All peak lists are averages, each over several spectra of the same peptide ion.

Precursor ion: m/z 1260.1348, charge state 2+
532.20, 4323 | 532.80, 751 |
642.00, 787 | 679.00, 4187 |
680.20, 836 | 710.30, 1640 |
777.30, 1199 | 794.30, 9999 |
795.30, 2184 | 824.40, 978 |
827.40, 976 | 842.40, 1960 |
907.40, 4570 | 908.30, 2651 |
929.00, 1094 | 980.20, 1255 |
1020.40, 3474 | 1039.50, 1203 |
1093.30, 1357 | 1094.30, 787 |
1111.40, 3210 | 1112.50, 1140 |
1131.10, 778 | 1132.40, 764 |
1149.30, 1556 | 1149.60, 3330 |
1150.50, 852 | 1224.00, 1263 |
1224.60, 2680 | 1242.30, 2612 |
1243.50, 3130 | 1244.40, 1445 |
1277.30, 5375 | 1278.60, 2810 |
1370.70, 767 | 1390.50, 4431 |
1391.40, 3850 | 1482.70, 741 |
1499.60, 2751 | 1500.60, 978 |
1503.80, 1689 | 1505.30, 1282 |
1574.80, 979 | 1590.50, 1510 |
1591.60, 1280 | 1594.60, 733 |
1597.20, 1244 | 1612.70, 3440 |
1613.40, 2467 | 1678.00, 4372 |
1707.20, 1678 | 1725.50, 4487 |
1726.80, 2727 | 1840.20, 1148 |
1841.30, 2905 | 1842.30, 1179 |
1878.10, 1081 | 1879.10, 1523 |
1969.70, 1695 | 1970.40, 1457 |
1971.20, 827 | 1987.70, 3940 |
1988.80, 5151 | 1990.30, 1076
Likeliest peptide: AVQDVESLSSLIQEILDFNQDR, very high
PTMs: none; Theoretical neutral mass: 2518.2551 Da; Explained intensity: 65%
Assigned peaks: y4 = 532.20, y5 = 679.00, y6 = 794.30, y7 = 907.40, y8 = 1020.40, y9 = 1149.60, y10 = 1277.30, y11 = 1390.50, y12 = 1503.80, y13 = 1590.50, y14 = 1678.00, b6 = 642.00, b8 = 842.40, b12 = 1242.30, b13 = 1370.70, b14 = 1499.60, b15 = 1612.70, b18 = 1987.70, y6-NH3 = 777.30, y9-NH3 = 1132.40, b8-H2O = 824.40, b14-NH3 = 1482.70, b15-H2O = 1594.60, b11-H2O or y19^2 = 1111.40, b12-H2O or y21^2 = 1224.60, y6 13C = 795.30, y7 13C = 908.30, y9 13C = 1150.50, y11 13C = 1391.40, b14 13C = 1500.60, y13 13C = 1591.60, b18 13C = 1988.80

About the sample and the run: Organism: Rattus norvegicus. For these spectra the fragmentation method was CID. The fragment scans are low resolution (about ±0.5 m/z).